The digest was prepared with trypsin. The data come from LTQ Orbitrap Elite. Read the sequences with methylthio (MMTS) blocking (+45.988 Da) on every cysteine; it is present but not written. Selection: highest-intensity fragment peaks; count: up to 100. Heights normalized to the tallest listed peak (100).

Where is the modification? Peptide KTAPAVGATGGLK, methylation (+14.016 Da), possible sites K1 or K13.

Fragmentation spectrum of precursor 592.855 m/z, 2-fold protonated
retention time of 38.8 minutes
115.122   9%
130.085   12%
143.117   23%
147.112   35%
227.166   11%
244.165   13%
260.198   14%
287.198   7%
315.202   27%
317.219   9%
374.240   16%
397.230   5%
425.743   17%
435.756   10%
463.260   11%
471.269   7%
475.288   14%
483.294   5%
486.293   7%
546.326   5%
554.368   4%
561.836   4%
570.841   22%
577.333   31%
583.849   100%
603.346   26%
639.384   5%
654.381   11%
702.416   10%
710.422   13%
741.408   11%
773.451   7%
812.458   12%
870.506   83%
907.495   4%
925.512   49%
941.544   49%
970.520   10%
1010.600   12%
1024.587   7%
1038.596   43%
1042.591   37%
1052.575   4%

The answer is K1, corresponding to K[+14.0157]TAPAVGATGGLK. For y10 at 870.506, b11 at 925.512 and y11 at 941.544, K1 gives a match and placement on K13 gives none.

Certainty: high
Labelled peaks:
m/z 115.12: a1
m/z 130.09: y1-17
m/z 147.11: y1
m/z 244.17: b2
m/z 260.20: y2
m/z 315.20: b3
m/z 317.22: y3
m/z 374.24: y4
m/z 397.23: b9-18^2
m/z 425.74: b10-18^2
m/z 435.76: y10^2
m/z 463.26: b11^2
m/z 475.29: y5
m/z 483.29: b5
m/z 546.33: y6
m/z 583.85: parent-18^2
m/z 603.35: y7
m/z 639.38: b7
m/z 702.42: y8
m/z 710.42: b8
m/z 773.45: y9
m/z 870.51: y10
m/z 907.50: b11-18
m/z 925.51: b11
m/z 941.54: y11
m/z 1010.60: a12
m/z 1024.59: y12-18
m/z 1038.60: b12
m/z 1042.59: y12